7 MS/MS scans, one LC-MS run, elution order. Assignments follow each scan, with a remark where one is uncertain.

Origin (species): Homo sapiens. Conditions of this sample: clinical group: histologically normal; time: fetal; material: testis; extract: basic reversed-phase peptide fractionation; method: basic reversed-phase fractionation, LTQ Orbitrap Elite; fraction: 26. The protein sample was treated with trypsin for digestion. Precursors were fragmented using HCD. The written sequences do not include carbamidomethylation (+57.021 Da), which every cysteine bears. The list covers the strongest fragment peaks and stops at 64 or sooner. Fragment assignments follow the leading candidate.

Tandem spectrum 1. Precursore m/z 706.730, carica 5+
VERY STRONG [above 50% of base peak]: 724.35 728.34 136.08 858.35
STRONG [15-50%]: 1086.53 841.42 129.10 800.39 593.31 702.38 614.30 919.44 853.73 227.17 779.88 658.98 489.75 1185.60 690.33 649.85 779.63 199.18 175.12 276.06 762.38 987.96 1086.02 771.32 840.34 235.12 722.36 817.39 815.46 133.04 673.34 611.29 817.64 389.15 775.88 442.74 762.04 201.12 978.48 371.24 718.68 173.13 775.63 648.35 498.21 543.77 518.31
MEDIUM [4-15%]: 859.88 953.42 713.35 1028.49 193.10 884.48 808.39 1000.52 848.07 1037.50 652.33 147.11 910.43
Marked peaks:
mz,ion
175.12,y1
614.30,y6
728.34,y7
841.42,y8
978.48,y9
489.75,y9^2
690.33,y12^2
919.44,y16^2
987.96,y17^2
658.98,y17^3
1037.50,y18^2
1086.02,y19^2
724.35,y19^3
762.04,y20^3
800.39,y21^3
853.73,y22^3
498.21,b4
611.29,b5
771.32,b6
858.35,b7
910.43,y16-H2O^2
1028.49,y18-H2O^2
840.34,b7-H2O
953.42,b8-H2O
173.13,internal-SI-CO
201.12,internal-SI
235.12,internal-PH
276.06,internal-CD
389.15,internal-ICD
133.04,imm(C(cam))
136.08,imm(Y)
762.38,y20^3 13C
1086.53,y19^2 13C
Possible sequences:
1. (carb)-GYPHLCSICDLPVHSNKEWSQHINGASHSR	confident, 99%
Matched intensity: 61% | Bond coverage: 17 of 29

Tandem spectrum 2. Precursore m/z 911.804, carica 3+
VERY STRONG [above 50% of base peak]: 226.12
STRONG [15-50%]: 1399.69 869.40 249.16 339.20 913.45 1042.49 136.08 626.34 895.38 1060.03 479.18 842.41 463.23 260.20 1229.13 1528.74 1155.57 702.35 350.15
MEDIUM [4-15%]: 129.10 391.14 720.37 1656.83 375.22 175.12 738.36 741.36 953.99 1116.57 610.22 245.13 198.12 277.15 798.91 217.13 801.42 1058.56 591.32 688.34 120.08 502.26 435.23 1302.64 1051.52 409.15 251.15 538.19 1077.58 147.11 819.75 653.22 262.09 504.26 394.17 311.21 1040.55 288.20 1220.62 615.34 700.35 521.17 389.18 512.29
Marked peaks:
mz,ion
175.12,y1
288.20,y2
512.29,y4
626.34,y5
741.36,y6
842.41,y7
913.45,y8
1042.49,y9
1155.57,y10
1302.64,y11
1399.69,y12
700.35,y12^2
1528.74,y13
1656.83,y14
953.99,y16^2
1060.03,y18^2
1116.57,y19^2
1229.13,y21^2
819.75,y21^3
277.15,b2
502.26,b4
615.34,b5
1077.58,b9
1051.52,y18-NH3^2
1220.62,y21-NH3^2
249.16,a2
198.12,internal-PQ-CO
217.13,internal-PF-CO
226.12,internal-PQ
245.13,internal-PF
251.15,internal-HL
339.20,internal-PQI
350.15,internal-PDH
389.18,internal-YPQ
463.23,internal-IPDH
591.32,internal-PDHLK
688.34,internal-PQIPDH
720.37,internal-PDHLKE
120.08,imm(F)
136.08,imm(Y)
Possible sequences:
1. IYPQIPDHLKEPFLEATDNSHLR	confident, 99%
Matched intensity: 71% | Bond coverage: 17 of 22

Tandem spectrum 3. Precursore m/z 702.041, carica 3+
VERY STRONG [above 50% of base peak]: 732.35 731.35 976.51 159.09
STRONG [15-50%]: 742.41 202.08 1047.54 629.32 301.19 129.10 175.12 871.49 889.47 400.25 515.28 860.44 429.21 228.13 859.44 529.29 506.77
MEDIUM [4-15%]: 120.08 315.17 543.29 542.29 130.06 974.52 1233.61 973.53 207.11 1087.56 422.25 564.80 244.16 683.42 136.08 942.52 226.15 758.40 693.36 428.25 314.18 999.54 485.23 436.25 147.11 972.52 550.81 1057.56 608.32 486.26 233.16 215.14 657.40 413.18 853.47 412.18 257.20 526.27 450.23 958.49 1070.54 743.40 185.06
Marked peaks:
mz,ion
147.11,y1
244.16,y2
301.19,y3
400.25,y4
515.28,y5
629.32,y6
315.17,y6^2
742.41,y7
889.47,y8
976.51,y9
1047.54,y10
1233.61,y11
257.20,b2
129.10,b2^2
758.40,b6
871.49,b7
436.25,b7^2
1057.56,b8
529.29,b8^2
564.80,b9^2
608.32,b10^2
226.15,y2-H2O
958.49,y9-H2O
853.47,b7-H2O
228.13,internal-LN
429.21,internal-ELW
120.08,imm(F)
159.09,imm(W)
Possible sequences:
1. KKKEDELWASFLNDVGPK	confident, 99%
Matched intensity: 53% | Bond coverage: 13 of 17

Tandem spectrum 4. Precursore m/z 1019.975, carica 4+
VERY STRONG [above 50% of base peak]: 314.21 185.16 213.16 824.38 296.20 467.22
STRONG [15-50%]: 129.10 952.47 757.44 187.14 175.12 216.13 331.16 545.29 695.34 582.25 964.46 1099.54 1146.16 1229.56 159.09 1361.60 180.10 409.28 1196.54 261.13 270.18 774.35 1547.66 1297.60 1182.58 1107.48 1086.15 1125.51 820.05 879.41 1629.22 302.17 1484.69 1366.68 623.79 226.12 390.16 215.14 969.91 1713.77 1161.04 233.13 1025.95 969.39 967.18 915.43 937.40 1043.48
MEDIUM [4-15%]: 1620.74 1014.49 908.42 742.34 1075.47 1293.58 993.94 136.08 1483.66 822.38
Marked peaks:
mz,ion
175.12,y1
467.22,y3
582.25,y4
695.34,y5
824.38,y6
952.47,y7
1099.54,y8
623.79,y9^2
1361.60,y10
1547.66,y11
774.35,y11^2
969.39,y14^2
1025.95,y15^2
1075.47,y16^2
1107.48,y27^3
213.16,b2
314.21,b3
757.44,b7
1620.74,b15
879.41,b16^2
964.46,b18^2
1182.58,y9-CH4SO
1229.56,y9-NH3
1297.60,y10-CH4SO
742.34,y11-CH4SO^2
1713.77,y13-CH4SO
937.40,y14-CH4SO^2
993.94,y15-CH4SO^2
1043.48,y16-CH4SO^2
296.20,b3-H2O
409.28,b4-H2O
185.16,a2
187.14,internal-TI-CO
215.14,internal-TI
216.13,internal-SK
270.18,internal-AVV
302.17,internal-TIS
331.16,internal-SKD
390.16,internal-PYE
136.08,imm(Y)
159.09,imm(W)
Possible sequences:
1. LVTISKDPYEACDGAHAVVICTEWDM(ox)FKELDYER	confident, 99%
Matched intensity: 74% | Bond coverage: 18 of 33

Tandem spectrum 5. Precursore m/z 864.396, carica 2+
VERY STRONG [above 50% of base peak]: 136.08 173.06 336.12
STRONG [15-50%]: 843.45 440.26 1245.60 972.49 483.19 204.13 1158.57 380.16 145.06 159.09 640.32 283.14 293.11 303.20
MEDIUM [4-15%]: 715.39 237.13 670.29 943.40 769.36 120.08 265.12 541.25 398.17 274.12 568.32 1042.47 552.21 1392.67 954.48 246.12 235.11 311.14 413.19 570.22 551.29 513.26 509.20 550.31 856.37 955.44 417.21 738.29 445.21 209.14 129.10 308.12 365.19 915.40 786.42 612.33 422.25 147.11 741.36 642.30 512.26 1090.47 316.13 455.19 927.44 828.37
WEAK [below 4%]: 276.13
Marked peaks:
mz,ion
147.11,y1
204.13,y2
303.20,y3
440.26,y4
568.32,y5
715.39,y6
786.42,y7
843.45,y8
972.49,y9
1158.57,y10
1245.60,y11
1392.67,y12
173.06,b1
336.12,b2
483.19,b3
570.22,b4
129.10,y1-H2O
422.25,y4-H2O
551.29,y5-NH3
954.48,y9-H2O
769.36,y13-H2O^2
552.21,b4-H2O
738.29,b5-H2O
145.06,a1
308.12,a2
455.19,a3
209.14,internal-HV-CO
235.11,internal-FS
237.13,internal-HV
246.12,internal-SW-CO
274.12,internal-SW
276.13,internal-FQ
283.14,internal-YF-CO
311.14,internal-YF
316.13,internal-WE
365.19,internal-QHV
380.16,internal-YFS-H2O
398.17,internal-YFS
413.19,internal-FQH
512.26,internal-FQHV
120.08,imm(F)
136.08,imm(Y)
159.09,imm(W)
Possible sequences:
1. (carb)-EYFSWEGAFQHVGK	confident, 99%
Matched intensity: 81% | Bond coverage: 13 of 13

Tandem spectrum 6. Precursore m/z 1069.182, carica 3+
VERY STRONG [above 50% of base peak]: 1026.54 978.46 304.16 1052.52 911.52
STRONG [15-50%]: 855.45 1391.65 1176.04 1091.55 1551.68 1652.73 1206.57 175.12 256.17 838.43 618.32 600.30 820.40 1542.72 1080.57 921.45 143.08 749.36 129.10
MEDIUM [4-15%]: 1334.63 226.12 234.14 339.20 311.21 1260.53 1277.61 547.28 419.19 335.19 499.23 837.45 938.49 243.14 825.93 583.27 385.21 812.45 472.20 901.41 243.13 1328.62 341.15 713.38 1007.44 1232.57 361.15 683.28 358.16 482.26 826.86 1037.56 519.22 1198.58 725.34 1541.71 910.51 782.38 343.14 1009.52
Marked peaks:
mz,ion
175.12,y1
304.16,y2
419.19,y3
547.28,y4
618.32,y5
749.36,y6
820.40,y7
921.45,y8
978.46,y9
1091.55,y10
1206.57,y11
1277.61,y12
1334.63,y13
1391.65,y14
1551.68,y15
1652.73,y16
826.86,y16^2
1176.04,y23^2
1232.57,y24^2
143.08,b1
256.17,b2
385.21,b3
855.45,b7
1080.57,b10
725.34,b6-NH3
837.45,b7-H2O
838.43,b7-NH3
226.12,internal-PGA
243.13,internal-LE
243.14,internal-NK
339.20,internal-LPGA
343.14,internal-ICS-H2O
358.16,internal-LED
361.15,internal-ICS
472.20,internal-LEDN
499.23,internal-PGAIC
Possible sequences:
1. (carb)-VLEDNKLPGAICSLTCGGADIGTAMAKDER	confident, 99%
Matched intensity: 62% | Bond coverage: 22 of 29

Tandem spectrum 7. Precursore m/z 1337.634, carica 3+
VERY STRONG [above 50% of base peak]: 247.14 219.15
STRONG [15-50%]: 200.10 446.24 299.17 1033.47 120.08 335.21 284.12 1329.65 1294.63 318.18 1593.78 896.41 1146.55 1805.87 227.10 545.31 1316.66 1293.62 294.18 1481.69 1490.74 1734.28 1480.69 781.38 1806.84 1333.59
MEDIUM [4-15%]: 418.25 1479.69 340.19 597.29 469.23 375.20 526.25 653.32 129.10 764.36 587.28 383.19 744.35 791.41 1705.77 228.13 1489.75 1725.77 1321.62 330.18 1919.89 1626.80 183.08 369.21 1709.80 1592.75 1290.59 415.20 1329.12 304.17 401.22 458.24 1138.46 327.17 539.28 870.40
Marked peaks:
mz,ion
294.18,y2
539.28,y5
653.32,y6
327.17,y6^2
781.38,y7
896.41,y8
1033.47,y9
1146.55,y10
1293.62,y11
1479.69,y12
1919.89,y16
1333.59,y23^2
247.14,b2
318.18,b3
446.24,b4
545.31,b5
129.10,y1-H2O
764.36,y7-NH3
219.15,a2
418.25,a4
200.10,internal-AQ
227.10,internal-PE
228.13,internal-QV
284.12,internal-GPE
299.17,internal-VAQ
340.19,internal-PEI
383.19,internal-VGPE
415.20,internal-DLW
469.23,internal-PEIE
597.29,internal-PEIEQ
744.35,internal-PEIEQF
120.08,imm(F)
1480.69,y12 13C
1481.69,y12 13C2
Possible sequences:
1. FVAQVGPEIEQFSIENSTDN(deam)PDLWFLHDQNSSAFK	possible, 60%
2. FVAQVGPEIEQFSIEN(deam)STDNPDLWFLHDQNSSAFK	unlikely, 15%
3. FVAQVGPEIEQFSIENSTDNPDLWFLHDQNSSAFK picked at isotope +1	unlikely, 10%